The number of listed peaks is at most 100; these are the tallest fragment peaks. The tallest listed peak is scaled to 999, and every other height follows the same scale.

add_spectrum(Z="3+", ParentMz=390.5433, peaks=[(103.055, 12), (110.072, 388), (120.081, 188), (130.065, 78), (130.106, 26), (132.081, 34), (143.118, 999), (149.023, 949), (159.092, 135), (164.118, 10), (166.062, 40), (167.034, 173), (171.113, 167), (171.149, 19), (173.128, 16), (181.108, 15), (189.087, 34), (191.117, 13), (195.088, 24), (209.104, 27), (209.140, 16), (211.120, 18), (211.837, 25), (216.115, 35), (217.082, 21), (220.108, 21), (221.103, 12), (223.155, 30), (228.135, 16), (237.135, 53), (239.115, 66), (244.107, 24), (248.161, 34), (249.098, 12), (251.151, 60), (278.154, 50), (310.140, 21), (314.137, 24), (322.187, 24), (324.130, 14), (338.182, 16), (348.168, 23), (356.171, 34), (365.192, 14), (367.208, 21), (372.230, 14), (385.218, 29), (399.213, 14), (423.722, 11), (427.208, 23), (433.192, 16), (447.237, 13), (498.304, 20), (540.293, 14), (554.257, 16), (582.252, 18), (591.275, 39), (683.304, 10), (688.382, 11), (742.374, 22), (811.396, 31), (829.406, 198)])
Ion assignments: y2 +TK 248.16, y3 +H 385.22, y4 +L 498.30, y6 +ED 742.37, y7 +S 829.41, b2 +GL 171.11, b3 +G 228.14, y3-H2O 367.21, y7-H2O 811.40, a2 143.12, internal SE-CO 189.09, internal HT-CO 211.12, internal SE 217.08, internal HT-H2O 221.10, internal LH-CO 223.16, internal HT 239.12, internal LH 251.15, imm H 110.07
Peptide call: GLGISEDLHTK
How sure: high
Calculated mass: 1168.6088 Da | Share of listed intensity explained: 48% | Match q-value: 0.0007 | From protein: Uncharacterized ABC transporter ATP-binding protein YkpA (ykpA, O31716) | Precursor neutral mass: 1168.608 Da

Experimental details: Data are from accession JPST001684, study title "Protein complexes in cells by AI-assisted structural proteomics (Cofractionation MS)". Sample: Bacillus subtilis subsp. subtilis str. 168. Conditions of this sample: strain: 168. Protein cleavage by trypsin. Recorded on Q Exactive.